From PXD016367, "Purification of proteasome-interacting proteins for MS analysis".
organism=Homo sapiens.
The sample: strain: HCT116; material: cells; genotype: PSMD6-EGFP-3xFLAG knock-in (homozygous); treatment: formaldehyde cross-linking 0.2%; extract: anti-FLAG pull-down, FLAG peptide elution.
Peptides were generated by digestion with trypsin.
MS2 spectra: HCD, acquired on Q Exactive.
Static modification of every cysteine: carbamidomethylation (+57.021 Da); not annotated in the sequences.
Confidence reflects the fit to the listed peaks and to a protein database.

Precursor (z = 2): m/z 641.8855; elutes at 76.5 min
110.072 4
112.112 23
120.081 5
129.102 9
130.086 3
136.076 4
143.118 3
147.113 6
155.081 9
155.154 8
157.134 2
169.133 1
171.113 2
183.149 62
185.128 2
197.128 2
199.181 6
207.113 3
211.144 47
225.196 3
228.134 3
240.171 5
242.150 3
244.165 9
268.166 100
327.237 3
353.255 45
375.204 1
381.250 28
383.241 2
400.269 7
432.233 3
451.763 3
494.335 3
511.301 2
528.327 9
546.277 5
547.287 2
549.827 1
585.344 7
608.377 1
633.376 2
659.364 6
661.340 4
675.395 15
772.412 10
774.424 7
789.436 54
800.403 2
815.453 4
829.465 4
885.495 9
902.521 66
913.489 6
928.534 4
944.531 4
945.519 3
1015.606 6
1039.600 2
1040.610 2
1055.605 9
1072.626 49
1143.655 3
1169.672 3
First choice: [Delta:H(2)C(2)]-LAGIINFQRPK
Estimated confidence: less likely, 35%
Lower-ranked matches: anything else, more likely than not, 65%
Precursor neutral mass: 1281.756 Da
Identified fragments: 268.166 = b3; 902.521 = y7; 183.149 = a2; 789.436 = y6; 1072.626 = y9; 211.144 = b2; 353.255 = a4; 381.250 = b4; 112.112 = a1; 675.395 = y5; 772.412 = y6-NH3; 129.102 = y1-H2O; 528.327 = y4; 244.165 = y2; 1055.605 = y9-NH3; 885.495 = y7-NH3; 400.269 = y3; 1015.606 = y8; 147.113 = y1; 546.277 = internal-NFQR; 240.171 = a3; 120.081 = Imm-F; 228.134 = internal-IN; 130.086 = y1-NH3; 451.763 = y7^2; 143.118 = internal-GI-CO; 1143.655 = y10; 242.150 = internal-AGI; 432.233 = internal-FQR; 494.335 = b5; 171.113 = internal-GI; 511.301 = y4-NH3; 1040.610 = b9 13C; 633.376 = p-NH3^2; 1039.600 = b9; 383.241 = y3-NH3; 375.204 = internal-INF; 608.377 = b6